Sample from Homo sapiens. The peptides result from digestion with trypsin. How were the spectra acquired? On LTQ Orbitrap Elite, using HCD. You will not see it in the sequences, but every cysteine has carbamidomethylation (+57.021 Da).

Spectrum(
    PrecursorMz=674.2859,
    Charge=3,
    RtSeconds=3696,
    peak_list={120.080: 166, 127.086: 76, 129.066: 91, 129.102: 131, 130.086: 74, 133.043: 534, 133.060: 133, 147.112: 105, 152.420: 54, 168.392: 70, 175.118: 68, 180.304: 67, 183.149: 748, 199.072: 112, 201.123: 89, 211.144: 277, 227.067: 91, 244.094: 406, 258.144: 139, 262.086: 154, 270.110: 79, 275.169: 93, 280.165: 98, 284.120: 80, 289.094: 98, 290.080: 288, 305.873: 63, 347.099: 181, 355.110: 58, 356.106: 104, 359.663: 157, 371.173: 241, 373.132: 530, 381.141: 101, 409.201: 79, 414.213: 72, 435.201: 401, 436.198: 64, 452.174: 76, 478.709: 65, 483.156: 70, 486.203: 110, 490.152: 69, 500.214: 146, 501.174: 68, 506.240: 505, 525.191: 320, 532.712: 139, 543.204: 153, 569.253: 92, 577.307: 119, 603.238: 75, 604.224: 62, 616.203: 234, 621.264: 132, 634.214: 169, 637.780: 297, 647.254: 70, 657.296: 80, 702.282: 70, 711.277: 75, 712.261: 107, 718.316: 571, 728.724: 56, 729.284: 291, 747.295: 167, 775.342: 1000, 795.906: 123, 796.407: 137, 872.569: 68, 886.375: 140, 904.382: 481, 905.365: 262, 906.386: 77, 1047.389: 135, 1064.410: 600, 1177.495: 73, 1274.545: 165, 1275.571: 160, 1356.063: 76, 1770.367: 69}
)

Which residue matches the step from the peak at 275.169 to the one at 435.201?
Peak-to-peak difference 160.032; matches cysteine (C) with carbamidomethylation, residue mass 160.031.

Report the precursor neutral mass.
Taking the proton mass 1.00728 off the m/z and then multiplying by 3 gives 2019.836 Da.

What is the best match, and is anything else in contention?
DQECTIPICEGPDACQK, 0.99

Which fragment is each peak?
y1-H2O = 129.102, y1-NH3 = 130.086, immonium C(cam) = 133.043, y1 = 147.112, internal IP-CO = 183.149, internal IP = 211.144, b2-NH3 = 227.067, b2 = 244.094, y2-NH3 = 258.144, internal CT = 262.086, internal GPD = 270.110, y2 = 275.169, internal CQ = 289.094, internal EC = 290.080, internal CEG = 347.099, b3-NH3 = 356.106, y6^2+ = 359.663, internal PIC = 371.173, b3 = 373.132, y3 = 435.201, internal PICE = 500.214, y4 = 506.240, y9^2+ = 532.712, b5-H2O = 616.203, y5 = 621.264, b5 = 634.214, y11^2+ = 637.780, y6 = 718.316, b6-H2O = 729.284, b6 = 747.295, y7 = 775.342, y8-H2O = 886.375, y8 = 904.382, y9-NH3 = 1047.389, y9 = 1064.410, y10 = 1177.495, y11 = 1274.545